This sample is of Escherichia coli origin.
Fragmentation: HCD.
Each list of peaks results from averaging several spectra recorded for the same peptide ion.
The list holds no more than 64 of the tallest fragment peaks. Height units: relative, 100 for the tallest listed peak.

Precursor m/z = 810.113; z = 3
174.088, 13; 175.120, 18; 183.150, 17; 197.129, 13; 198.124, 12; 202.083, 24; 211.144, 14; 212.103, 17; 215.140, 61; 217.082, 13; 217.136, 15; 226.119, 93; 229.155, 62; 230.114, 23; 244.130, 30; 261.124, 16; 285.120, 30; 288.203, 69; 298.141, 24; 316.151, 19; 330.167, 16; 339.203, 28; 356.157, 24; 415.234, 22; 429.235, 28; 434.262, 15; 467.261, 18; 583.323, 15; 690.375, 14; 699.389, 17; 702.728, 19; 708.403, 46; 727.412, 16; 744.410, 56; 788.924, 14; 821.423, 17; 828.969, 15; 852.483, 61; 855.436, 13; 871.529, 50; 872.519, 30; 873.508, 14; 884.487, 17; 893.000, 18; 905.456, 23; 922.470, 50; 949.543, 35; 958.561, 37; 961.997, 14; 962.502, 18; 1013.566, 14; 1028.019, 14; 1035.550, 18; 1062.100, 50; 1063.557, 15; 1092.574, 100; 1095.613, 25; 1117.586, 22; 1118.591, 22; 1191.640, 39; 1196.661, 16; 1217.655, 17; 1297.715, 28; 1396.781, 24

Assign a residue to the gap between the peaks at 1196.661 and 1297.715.
Here the gap is 101.054, a match for threonine (T) with its residue mass of 101.048.

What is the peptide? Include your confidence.
SAFPQIQFIVTTHSPQVLSTVK, 0.99

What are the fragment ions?
  229.155 y2-17
  339.203 internal-PQI
  434.262 y4
  467.261 internal-PQIQ
  690.375 y13-17(2+)
  708.403 y19(3+)
  727.412 internal-PQIQFI
  828.969 y15(2+)
  871.529 y8
  872.519 y8 iso1
  873.508 y8 iso2
  884.487 y16-17(2+)
  893.000 y16(2+)
  949.543 y17(2+)
  958.561 y9
  1013.566 y18(2+)
  1062.100 y19(2+)
  1095.613 y10
  1196.661 y11
  1297.715 y12
  1396.781 y13